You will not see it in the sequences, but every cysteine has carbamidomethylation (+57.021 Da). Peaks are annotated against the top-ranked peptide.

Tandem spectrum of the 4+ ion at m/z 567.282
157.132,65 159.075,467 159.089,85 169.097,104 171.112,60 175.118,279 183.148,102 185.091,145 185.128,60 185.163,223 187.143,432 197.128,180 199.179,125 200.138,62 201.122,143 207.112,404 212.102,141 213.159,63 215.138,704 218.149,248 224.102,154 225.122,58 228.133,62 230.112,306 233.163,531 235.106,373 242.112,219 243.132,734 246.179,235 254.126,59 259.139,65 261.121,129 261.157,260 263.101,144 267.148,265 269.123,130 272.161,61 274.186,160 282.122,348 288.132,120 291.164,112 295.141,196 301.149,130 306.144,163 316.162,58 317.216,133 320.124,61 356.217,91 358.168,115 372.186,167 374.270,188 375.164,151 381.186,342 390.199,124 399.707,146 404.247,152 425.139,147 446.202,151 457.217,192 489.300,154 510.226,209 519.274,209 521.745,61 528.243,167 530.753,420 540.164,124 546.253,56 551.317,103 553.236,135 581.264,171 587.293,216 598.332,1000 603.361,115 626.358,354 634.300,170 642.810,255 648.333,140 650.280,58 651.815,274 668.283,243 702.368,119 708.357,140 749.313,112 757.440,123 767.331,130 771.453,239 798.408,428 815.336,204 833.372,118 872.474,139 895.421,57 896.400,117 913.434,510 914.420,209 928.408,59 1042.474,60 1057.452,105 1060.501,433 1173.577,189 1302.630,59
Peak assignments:
y(2) +VK	246.18
y(3) +K	374.27
y(4) +D	489.30
y(5) +H	626.36
y(7) +GD	798.41
y(7)++	399.71
y(8) +D	913.43
y(8)++	457.22
y(9) +F	1060.50
y(9)++	530.75
y(10) +L	1173.58
y(10)++	587.29
y(11) +E	1302.63
y(11)++	651.82
y(12)++ +L	708.36
b(2) +GT	159.08
b(6)	546.25
y(8)-H2O	895.42
y(8)-NH3	896.40
y(9)-H2O	1042.47
y(9)-H2O++	521.75
y(11)-H2O++	642.81
b(3)-H2O	242.11
b(6)-H2O	528.24
b(9)-H2O	833.37
internal ASF-H2O	288.13
internal TQA	301.15
internal ASF	306.14
internal FDG	320.12
internal LEL	356.22
internal GTQA	358.17
internal HDK	381.19
internal FLE	390.20
internal DGDH	425.14
Interpretation: GTTGTQASFLELFDGDHDKVK
Certainty: near certain, 99%
PTMs: none
Formula: C99H152N26O35
Calculated mass: 2265.0913 Da
Cleavages seen: 12 of 20
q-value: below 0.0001
Source protein: Adenylosuccinate lyase (PTTT1_LOCUS28640, A0A8J9S8I6)
Protein's organism: Phaeodactylum tricornutum
Precursor neutral mass: 2265.099 Da
Residues whose order the peaks leave open: G1-T2, T3-Q6, A7-F9, G15-D16, V20-K21

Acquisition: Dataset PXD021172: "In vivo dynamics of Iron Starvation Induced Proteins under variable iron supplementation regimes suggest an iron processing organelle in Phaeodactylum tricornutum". Species sampled: Phaeodactylum tricornutum. Recorded for this sample: material: cells. The protein sample was treated with trypsin for digestion. What were the spectra measured on? Q Exactive Plus.